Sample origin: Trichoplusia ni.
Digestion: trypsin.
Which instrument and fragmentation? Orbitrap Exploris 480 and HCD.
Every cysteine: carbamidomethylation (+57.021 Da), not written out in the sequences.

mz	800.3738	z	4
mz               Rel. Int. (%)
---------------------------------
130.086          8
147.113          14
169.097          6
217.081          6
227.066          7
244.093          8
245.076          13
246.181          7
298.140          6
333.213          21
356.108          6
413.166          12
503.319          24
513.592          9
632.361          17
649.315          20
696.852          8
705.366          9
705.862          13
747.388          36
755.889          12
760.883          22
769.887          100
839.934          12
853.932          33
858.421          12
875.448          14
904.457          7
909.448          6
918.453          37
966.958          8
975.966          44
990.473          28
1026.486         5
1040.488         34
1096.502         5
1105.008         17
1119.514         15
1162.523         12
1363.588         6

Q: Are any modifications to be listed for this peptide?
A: No modifications to list.

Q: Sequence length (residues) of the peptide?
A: Peptide length = 27 residues.

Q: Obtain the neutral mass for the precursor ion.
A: Multiplying (m/z − 1.00728) by 4 gives a neutral mass of 3197.466 Da.

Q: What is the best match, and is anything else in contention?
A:
1) EQQQQDRRIDIQPAEDEEDQDEGLSVK	very strong

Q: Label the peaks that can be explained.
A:
147.113 → y1
246.181 → y2
333.213 → y3
503.319 → y5
632.361 → y6
747.388 → y7
875.448 → y8
990.473 → y9
1119.514 → y10
1363.588 → y12
649.315 → b10++
705.862 → b11++
769.887 → b12++
513.592 → b12+++
853.932 → b14++
918.453 → b15++
975.966 → b16++
1040.488 → b17++
1105.008 → b18++
1162.523 → b19++
130.086 → y1-NH3
858.421 → y8-NH3
696.852 → b11-H2O++
760.883 → b12-H2O++
909.448 → b15-H2O++
966.958 → b16-H2O++
1096.502 → b18-NH3++
169.097 → int. PA
217.081 → int. ED-CO
227.066 → int. ED-H2O
244.093 → int. QD
245.076 → int. ED
298.140 → int. PAE
413.166 → int. PAED

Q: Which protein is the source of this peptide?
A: SWI/SNF-related matrix-associated actin-dependent regulator of chromatin subfamily E member 1-like isoform X1 (LOC113500358, A0A7E5W8B8), residues 244 to 270.